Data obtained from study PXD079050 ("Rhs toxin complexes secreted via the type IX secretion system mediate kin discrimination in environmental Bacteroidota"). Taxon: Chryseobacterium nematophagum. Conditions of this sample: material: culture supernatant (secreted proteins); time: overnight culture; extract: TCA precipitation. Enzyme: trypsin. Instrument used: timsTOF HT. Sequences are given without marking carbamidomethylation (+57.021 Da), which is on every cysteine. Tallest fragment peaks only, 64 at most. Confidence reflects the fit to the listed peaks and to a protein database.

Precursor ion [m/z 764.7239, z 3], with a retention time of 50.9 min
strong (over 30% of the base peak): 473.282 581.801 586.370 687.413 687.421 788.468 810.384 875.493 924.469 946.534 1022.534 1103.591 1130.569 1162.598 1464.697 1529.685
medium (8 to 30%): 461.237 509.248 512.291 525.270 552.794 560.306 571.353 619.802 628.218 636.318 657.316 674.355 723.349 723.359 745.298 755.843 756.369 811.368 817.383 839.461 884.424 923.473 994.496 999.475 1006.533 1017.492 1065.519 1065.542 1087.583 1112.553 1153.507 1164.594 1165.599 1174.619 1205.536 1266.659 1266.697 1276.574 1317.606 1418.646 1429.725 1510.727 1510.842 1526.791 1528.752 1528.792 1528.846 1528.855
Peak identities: 509.248 = b9^2; 581.801 = y11^2; 636.318 = y5; 723.349 = y6; 810.384 = y7; 817.383 = b7; 923.473 = y8; 994.496 = y9; 999.475 = b9-18; 1017.492 = b9; 1065.542 = y10; 1112.553 = b10-18; 1130.569 = b10; 1162.598 = y11
First choice: NTDTQKELSIPAALSSNPFMK
Match probability: 90%
Molecular formula: C99H162N26O34S
Theoretical neutral mass: 2291.1467 Da
Share of listed intensity explained: 26%
Protein's organism: Chryseobacterium nematophagum
Order taken from the database: N1-E7, L8-S9, N17-K21